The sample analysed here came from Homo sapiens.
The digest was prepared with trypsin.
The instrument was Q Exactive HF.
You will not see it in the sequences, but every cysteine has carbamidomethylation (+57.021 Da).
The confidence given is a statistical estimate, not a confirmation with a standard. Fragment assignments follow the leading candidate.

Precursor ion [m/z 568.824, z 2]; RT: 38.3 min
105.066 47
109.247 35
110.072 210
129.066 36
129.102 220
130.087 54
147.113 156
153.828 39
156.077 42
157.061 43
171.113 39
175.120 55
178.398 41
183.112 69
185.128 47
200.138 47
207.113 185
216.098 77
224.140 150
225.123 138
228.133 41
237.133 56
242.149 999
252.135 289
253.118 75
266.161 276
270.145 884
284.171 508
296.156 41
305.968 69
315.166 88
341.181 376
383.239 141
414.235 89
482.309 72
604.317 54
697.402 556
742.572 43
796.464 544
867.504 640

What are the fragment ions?
242.149 = a2, 270.145 = b2, 867.504 = y8, 697.402 = y6, 796.464 = y7, 284.171 = y2, 341.181 = b3, 252.135 = b2-H2O, 266.161 = y2-H2O, 129.102 = y1-H2O, 110.072 = immonium H, 147.113 = y1, 383.239 = y3, 414.235 = int. VSQV, 315.166 = int. VSQ, 216.098 = int. SQ, 253.118 = b2-NH3, 482.309 = y4, 237.133 = int. VH, 130.087 = y1-NH3, 200.138 = int. QV-CO, 185.128 = int. LA, 157.061 = b1, 228.133 = int. QV, 171.113 = int. AV, 129.066 = a1

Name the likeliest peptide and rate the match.
1) (ac)-NLAVSQVVHK	85%
2) none of these	15%

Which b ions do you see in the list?
b1, b2 and b3.

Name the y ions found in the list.
y1, y2, y3, y4, y6, y7 and y8.

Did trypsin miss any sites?
Missed cleavages: none.